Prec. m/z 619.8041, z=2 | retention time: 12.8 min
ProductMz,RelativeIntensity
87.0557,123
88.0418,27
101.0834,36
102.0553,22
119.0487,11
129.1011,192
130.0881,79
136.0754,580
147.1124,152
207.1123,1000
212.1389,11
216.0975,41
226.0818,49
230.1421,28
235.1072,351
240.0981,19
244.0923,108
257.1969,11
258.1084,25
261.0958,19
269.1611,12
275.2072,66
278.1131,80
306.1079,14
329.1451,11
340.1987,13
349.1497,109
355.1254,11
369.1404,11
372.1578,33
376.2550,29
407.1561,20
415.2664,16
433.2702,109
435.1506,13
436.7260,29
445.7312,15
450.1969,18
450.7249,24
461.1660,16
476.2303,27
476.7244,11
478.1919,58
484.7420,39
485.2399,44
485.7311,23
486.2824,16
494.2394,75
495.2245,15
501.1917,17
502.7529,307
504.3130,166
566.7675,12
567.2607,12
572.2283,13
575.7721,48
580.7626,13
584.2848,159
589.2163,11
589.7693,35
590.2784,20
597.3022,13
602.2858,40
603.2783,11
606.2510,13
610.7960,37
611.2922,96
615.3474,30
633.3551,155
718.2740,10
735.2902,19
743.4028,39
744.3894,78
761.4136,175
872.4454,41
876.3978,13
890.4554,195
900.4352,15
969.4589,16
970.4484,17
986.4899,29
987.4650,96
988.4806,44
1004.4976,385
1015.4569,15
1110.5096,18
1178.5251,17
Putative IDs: {"AYNEQEAGTKK": "99%"}
Modified residues: none; Elemental formula: C52H83N15O20; Theoretical neutral mass: 1237.5939 Da; Mass error: -0.2 ppm; Backbone bonds with an ion: 9 of 10; Measured neutral mass: 1237.594 Da; Stretches of unproven order: A7-G8
Fragment ions: a2 = 207.1123, imm Y = 136.0754, y9 = 1004.4976, b2 = 235.1072, y9 2+ = 502.7529, y8 = 890.4554, y1-H2O = 129.1011, y7 = 761.4136, y5 = 504.3130, y10 2+ = 584.2848, y6 = 633.3551, y1 = 147.1124, imm N = 87.0557, b3 = 349.1497, int NE = 244.0923, prec-NH3 2+ = 611.2922, y9-NH3 = 987.4650, int YN = 278.1131, y1-NH3 = 130.0881, y7-NH3 = 744.3894, y9-NH3 2+ = 494.2394, y2 = 275.2072, b4 = 478.1919, int NE-H2O = 226.0818, y10-NH3 2+ = 575.7721, y8-H2O = 872.4454, int NE-CO = 216.0975, y7-H2O = 743.4028, prec-H2O 2+ = 610.7960, y6-H2O = 615.3474, y3 = 376.2550, y9-H2O = 986.4899, y8-H2O 2+ = 436.7260, int EQ = 258.1084, imm E = 102.0553, int YNE = 407.1561, int EQ-H2O = 240.0981, b6 = 735.2902, a4 = 450.1969, int NEQE = 501.1917, b4-NH3 = 461.1660, y4-H2O = 415.2664, y8 2+ = 445.7312, b5 = 606.2510, int QEA = 329.1451, y2-H2O = 257.1969

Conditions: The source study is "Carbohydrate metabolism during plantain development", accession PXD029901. Organism: Musa AAB Group. The sample: material: fruit pulp; extract: phenol extraction, ammonium acetate precipitation, tryptic digest. For digestion, trypsin was used. Acquisition instrument: Q Exactive.